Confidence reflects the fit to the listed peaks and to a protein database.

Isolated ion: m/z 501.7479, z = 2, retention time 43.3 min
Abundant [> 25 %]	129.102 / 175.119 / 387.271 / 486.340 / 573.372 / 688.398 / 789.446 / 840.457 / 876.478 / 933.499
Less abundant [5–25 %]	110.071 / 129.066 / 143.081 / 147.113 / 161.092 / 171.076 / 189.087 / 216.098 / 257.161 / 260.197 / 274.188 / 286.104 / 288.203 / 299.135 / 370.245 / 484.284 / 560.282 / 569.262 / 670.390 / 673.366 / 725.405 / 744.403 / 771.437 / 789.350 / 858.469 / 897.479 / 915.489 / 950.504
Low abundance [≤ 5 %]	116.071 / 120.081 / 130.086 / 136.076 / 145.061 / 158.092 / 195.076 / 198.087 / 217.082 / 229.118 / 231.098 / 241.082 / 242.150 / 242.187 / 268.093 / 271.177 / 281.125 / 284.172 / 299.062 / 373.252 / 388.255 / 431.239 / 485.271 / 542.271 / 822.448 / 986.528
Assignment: EEALEFHK
Probability correct: 0.90
Molecular formula: C45H67N11O15
Calculated monoisotopic mass: 1001.4818 Da
Error: -0.6 ppm
Intensity explained: 12%
Backbone bonds with an ion: 6 of 7
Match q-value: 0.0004
Residues the ladder does not order: none
Fragment ions:
| m/z | ion |
|---|---|
| 147.11 | y1+ |
| 284.17 | y2+ |
| 431.24 | y3+ |
| 560.28 | y4+ |
| 673.37 | y5+ |
| 744.40 | y6+ |
| 129.10 | y1-H2O+ |
| 130.09 | y1-NH3+ |
| 542.27 | y4-H2O+ |
| 241.08 | b2-H2O+ |
| 231.10 | a2+ |
| 110.07 | H immonium |
| 120.08 | F immonium |

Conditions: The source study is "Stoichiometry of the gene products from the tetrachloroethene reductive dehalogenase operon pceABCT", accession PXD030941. Peptides were produced with trypsin as the protease. Data were collected on Orbitrap Exploris 480.